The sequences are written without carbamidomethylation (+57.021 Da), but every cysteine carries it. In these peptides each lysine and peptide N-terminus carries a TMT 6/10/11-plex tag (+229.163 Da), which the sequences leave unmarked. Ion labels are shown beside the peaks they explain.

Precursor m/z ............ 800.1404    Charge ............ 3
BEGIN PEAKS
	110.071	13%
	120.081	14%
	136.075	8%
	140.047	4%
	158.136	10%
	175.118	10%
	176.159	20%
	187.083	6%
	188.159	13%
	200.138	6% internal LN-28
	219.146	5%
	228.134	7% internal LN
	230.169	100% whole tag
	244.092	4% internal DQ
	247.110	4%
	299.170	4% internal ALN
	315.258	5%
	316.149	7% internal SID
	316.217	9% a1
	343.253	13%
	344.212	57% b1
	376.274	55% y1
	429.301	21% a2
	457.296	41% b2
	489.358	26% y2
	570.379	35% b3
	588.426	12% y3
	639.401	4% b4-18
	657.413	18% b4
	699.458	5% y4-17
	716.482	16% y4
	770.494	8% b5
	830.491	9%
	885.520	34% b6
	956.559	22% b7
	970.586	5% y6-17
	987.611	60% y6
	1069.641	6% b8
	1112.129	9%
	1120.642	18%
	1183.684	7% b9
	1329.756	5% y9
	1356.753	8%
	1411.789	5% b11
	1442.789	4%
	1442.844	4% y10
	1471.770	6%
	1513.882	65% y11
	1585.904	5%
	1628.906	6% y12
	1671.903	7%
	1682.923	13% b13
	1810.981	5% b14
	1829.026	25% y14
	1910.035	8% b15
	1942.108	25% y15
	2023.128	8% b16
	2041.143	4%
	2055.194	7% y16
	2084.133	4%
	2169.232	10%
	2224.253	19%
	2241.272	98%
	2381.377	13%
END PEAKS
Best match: NIISIDALNIDRDQVIK, probability 99%
Chemical formula: C100[13C]8H186N26[15N]2O32
Calculated monoisotopic mass: 2397.3997 Da
Error: -0.1 ppm
Explained intensity: 69%
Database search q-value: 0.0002
From protein: LsmAD domain-containing protein (NEMVEDRAFT_v1g243962, A7SAG3)
Position in protein: 122-138
Observed mass: 2397.399 Da

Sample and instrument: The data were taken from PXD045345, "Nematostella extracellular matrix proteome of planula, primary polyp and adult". The sample originates from Nematostella vectensis. Sample conditions: material: decellularized mesoglea (extracellular matrix). The peptides result from digestion with trypsin. Acquisition was done on Q Exactive.